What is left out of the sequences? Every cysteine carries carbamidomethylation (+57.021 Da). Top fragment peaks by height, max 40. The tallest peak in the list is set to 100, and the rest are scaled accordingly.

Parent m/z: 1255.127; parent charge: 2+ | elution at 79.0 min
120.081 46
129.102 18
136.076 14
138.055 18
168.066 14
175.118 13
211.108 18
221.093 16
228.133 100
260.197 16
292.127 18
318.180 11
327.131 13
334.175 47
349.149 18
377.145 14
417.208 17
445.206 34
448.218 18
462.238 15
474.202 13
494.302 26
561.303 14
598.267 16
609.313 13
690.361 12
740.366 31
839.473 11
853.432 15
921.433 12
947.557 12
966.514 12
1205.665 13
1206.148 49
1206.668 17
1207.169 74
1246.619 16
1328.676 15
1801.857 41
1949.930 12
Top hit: VQYGIFPDNFTFNLLMDSFIK, almost certain
PTMs: none; Molecular formula: C120H173N25O32S; Theoretical neutral mass: 2508.2399 Da; Bonds covered: 10 of 20; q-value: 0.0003; Source protein: Small ribosomal subunit protein mS27 (MRPS27, Q92552); Observed mass: 2508.239 Da; Order not shown by the fragments: V1-Q2, Y3-G4, P7-F10, T11-N13, S18-F19, I20-K21
Fragment matches:
120.08 → imm F
129.10 → y_1-H2O
136.08 → imm Y
211.11 → b_2-NH3
221.09 → int. YG
228.13 → b_2
260.20 → y_2
292.13 → int. QY
318.18 → int. GIF
327.13 → int. PDN
334.18 → int. YGI
349.15 → int. QYG
377.15 → int. DNF
448.22 → b_4
494.30 → y_4
561.30 → b_5
609.31 → y_5
690.36 → b_6-H2O
740.37 → y_6
966.51 → y_8
1246.62 → parent-NH3++
1328.68 → y_11
1801.86 → y_15

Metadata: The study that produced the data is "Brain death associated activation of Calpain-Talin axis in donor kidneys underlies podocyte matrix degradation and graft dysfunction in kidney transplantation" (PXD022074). The sample comes from Homo sapiens. Sample conditions: run type: fraction series; material: kidney cortex biopsy, pooled; fraction: gel slice 15. Enzyme used for proteolysis: trypsin. The measurements were made on Q Exactive HF.